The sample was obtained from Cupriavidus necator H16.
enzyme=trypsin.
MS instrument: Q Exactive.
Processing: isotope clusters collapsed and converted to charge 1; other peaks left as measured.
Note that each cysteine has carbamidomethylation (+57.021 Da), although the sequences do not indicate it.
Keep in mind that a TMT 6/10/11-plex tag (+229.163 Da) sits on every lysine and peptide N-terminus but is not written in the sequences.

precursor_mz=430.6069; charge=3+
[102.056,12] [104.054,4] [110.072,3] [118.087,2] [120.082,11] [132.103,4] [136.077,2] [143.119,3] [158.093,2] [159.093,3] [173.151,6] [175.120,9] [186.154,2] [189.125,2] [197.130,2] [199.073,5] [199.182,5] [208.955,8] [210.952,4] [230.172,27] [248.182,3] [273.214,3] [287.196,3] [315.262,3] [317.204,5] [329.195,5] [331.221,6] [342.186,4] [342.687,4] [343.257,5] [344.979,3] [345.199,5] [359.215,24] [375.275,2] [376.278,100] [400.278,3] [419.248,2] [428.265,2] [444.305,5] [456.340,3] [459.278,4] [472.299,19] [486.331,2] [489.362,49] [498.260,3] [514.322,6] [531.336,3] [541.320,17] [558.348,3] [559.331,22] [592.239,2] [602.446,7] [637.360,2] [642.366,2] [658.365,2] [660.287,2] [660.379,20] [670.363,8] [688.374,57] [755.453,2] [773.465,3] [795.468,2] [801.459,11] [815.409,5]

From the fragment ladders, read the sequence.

The precursor at m/z 430.6069, charge 3+, has a neutral mass of 1288.799 Da.

The y series is read from the C-terminus and starts from water plus a proton (19.018):
y1 376.278: +357.260 = K(+229.16)
y2 489.362: +113.084 = L/I
y3 602.446: +113.084 = L/I
MH+ minus the last y ion: 687.36 = a gap, left open

b-ion ladder, read starting at the N-terminus, from a single proton (1.007):
b1 359.215: +358.208 = E with the terminal +229.16
b2 472.299: +113.084 = L/I
b3 559.331: +87.032 = S
b4 688.374: +129.043 = E
b5 801.459: +113.085 = L/I
From the last b ion to the whole peptide (MH+, less water): 470.34 = a gap that could be K(+229.16) + L/I

Peptide matched to the spectrum: EISELIK, computed mass 1288.801 Da. The mass differences alone cannot distinguish L from I.

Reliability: 98%
Annotated peaks: {"y1": 376.278, "b4": 688.374, "y2": 489.362, "tag ion": 230.172, "b1": 359.215, "b3": 559.331, "a4": 660.379, "b2": 472.299, "b3-H2O": 541.320, "imm E": 102.056, "b5": 801.459, "b4-H2O": 670.363, "y3": 602.446, "a1": 331.221, "a2": 444.305, "a5": 773.465, "a3": 531.336}